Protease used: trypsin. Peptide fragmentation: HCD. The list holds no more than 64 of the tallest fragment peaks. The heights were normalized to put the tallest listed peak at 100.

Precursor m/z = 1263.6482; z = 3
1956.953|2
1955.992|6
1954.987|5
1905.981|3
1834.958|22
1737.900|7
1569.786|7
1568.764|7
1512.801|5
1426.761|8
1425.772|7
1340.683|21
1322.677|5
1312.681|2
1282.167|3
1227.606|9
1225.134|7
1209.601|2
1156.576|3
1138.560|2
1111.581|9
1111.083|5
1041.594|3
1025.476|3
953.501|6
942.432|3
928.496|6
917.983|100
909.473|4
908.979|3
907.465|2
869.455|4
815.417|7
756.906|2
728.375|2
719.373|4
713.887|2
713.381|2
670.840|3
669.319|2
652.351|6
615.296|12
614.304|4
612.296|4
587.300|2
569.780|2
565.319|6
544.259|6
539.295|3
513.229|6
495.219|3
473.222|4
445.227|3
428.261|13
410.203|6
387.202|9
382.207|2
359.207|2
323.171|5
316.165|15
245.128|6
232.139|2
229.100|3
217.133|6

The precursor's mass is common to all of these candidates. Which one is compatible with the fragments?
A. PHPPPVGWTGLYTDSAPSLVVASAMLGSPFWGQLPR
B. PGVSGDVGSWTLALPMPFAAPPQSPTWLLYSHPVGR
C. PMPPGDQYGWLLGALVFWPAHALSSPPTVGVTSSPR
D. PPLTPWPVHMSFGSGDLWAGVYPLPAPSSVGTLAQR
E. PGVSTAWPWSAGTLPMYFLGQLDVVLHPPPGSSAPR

The peptide is PGVSGDVGSWTLALPMPFAAPPQSPTWLLYSHPVGR (B). How many b and y ions does each candidate match? 0 for A, 28 for B, 2 for C, 1 for D and 0 for E.

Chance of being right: 99%
Identified fragments: internal PF-CO = 217.133, internal PM = 229.100, y2 = 232.139, internal PF = 245.128, internal PFA = 316.165, b4-H2O = 323.171, internal PFAA = 387.202, internal PPQS = 410.203, y4 = 428.261, internal PMPF = 473.222, b6-H2O = 495.219, b6 = 513.229, internal PMPFA = 544.259, y5 = 565.319, b7 = 612.296, internal PMPFAA = 615.296, y6 = 652.351, b8 = 669.319, y12^2 = 713.381, y12^2 13C = 713.887, y13^2 = 756.906, y7 = 815.417, y15^2 = 869.455, y16-H2O^2 = 908.979, y16-NH3^2 = 909.473, y16^2 = 917.983, y8 = 928.496, b10 = 942.432, y17^2 = 953.501, b11-H2O = 1025.476, y9 = 1041.594, y20^2 = 1111.083, y20^2 13C = 1111.581, b12-H2O = 1138.560, b12 = 1156.576, b13-H2O = 1209.601, y22^2 = 1225.134, b13 = 1227.606, a14 = 1312.681, b14-H2O = 1322.677, b14 = 1340.683, y12 = 1425.772, y13 = 1512.801, b16 = 1568.764, y15 = 1737.900, y16 = 1834.958, y17 = 1905.981, b20 = 1954.987, b20 13C = 1955.992